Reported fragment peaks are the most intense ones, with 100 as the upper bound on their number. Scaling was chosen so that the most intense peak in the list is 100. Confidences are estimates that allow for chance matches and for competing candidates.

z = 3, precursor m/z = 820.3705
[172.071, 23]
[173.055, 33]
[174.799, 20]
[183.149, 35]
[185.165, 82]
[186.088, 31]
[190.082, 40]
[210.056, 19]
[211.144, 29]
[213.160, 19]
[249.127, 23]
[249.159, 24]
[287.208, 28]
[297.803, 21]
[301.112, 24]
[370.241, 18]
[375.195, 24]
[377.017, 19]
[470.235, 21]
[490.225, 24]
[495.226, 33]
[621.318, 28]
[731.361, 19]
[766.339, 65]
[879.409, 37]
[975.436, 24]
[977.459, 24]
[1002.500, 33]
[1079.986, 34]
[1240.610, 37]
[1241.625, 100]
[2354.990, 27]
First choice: DGQPIEDENKYQYIFEDNNK
Confidence: 90%
Molecular formula: C107H155N27O40
Share of listed intensity explained: 26%
Bonds covered: 7 of 19
From protein: Myosin light chain kinase, smooth muscle (TRIADDRAFT_22755, B3RRX3)
Order not shown by the fragments: D1-G2, P4-N9, K10-Y13, F15-E16, N18-K20
Marked peaks: 173.055: b2, 301.112: b3, 375.195: y3, 490.225: y4, 731.361: y11^2, 766.339: y6, 879.409: y7, 1079.986: y17^2

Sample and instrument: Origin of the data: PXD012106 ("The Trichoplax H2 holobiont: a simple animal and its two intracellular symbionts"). Sample species: Trichoplax sp. H2. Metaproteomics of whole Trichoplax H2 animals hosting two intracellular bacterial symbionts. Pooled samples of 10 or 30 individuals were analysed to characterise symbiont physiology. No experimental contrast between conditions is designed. The sample: material: whole animals. The proteins had been digested by trypsin. Mass spectrometer Q Exactive, fragmentation HCD.